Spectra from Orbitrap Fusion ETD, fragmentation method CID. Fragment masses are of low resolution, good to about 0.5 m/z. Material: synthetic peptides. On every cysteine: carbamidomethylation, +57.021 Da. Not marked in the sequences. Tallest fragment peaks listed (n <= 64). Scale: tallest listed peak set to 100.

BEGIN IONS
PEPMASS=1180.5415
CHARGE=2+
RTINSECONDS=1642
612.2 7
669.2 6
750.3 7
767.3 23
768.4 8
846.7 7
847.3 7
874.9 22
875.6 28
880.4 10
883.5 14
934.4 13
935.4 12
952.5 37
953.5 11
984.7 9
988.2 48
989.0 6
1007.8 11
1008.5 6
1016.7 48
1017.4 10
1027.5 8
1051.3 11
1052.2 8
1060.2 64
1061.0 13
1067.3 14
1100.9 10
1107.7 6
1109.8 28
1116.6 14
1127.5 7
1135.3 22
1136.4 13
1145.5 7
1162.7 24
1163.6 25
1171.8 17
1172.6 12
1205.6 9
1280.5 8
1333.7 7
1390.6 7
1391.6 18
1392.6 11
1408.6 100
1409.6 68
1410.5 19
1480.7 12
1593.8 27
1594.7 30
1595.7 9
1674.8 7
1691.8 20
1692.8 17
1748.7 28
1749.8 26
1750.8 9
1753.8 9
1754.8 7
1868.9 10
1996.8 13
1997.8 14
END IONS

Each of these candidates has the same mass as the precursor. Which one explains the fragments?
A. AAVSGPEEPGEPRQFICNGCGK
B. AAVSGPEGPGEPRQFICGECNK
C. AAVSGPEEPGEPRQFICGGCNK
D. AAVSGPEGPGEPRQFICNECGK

D.

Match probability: 99%
Ions assigned: 612.2: b7, 669.2: b8, 750.3: y6-NH3, 767.3: y6, 768.4: y6 isotope, 846.7: y14++, 874.9: y15++, 880.4: y7, 934.4: b11-H2O, 952.5: b11, 953.5: b11 isotope, 988.2: y17++, 1016.7: y18++, 1027.5: y8, 1060.2: y19++, 1107.7: b21++, 1109.8: y20++, 1171.8: prec-H2O++, 1205.6: b13, 1333.7: b14, 1390.6: y11-H2O, 1391.6: y11-NH3, 1392.6: y11-NH3 isotope, 1408.6: y11, 1409.6: y11 isotope, 1480.7: b15, 1593.8: b16, 1594.7: y13, 1595.7: y13 isotope, 1674.8: y14-NH3, 1691.8: y14, 1692.8: y14 isotope, 1748.7: y15, 1749.8: y15 isotope, 1753.8: b17, 1754.8: b17 isotope, 1996.8: b19, 1997.8: b19 isotope